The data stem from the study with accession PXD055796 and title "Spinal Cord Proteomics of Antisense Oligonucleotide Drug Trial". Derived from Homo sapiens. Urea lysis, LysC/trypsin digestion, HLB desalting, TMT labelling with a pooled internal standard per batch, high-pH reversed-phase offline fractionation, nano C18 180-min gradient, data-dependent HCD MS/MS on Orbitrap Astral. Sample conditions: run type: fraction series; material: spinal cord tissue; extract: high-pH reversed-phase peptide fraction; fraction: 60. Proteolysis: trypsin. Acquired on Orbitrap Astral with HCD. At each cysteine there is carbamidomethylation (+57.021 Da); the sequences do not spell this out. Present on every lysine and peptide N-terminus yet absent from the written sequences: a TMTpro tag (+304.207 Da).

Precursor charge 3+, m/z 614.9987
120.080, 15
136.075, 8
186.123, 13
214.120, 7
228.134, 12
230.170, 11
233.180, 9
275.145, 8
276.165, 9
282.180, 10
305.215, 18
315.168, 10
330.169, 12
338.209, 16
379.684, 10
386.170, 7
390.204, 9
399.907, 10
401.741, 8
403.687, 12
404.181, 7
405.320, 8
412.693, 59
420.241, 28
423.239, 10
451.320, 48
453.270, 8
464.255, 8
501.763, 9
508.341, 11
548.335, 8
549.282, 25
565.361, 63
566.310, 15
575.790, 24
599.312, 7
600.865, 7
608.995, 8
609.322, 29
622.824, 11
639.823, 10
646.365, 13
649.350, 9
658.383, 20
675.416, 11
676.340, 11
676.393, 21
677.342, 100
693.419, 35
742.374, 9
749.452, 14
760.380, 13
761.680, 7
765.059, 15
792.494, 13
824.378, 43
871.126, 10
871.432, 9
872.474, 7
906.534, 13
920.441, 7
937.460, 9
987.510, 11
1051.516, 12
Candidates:
  FLQGVGFNPFQER (45%)
  GTGEESREGGQK (5%)
  another sequence or form (50%)
The fragments do not clearly separate these candidates.
Precursor neutral mass: 1841.974 Da
Identified fragments (first sequence):
m/z 676.34: y5
m/z 937.46: y7
m/z 575.79: y10(2+)
m/z 639.82: y11(2+)
m/z 565.36: b2
m/z 693.42: b3
m/z 906.53: b6
m/z 920.44: y7-NH3
m/z 675.42: b3-H2O
m/z 676.39: b3-NH3
m/z 609.00: parent-H2O(3+)
m/z 609.32: parent-NH3(3+)
m/z 214.12: int(GVG)
m/z 120.08: immonium F
m/z 305.22: cleaved tag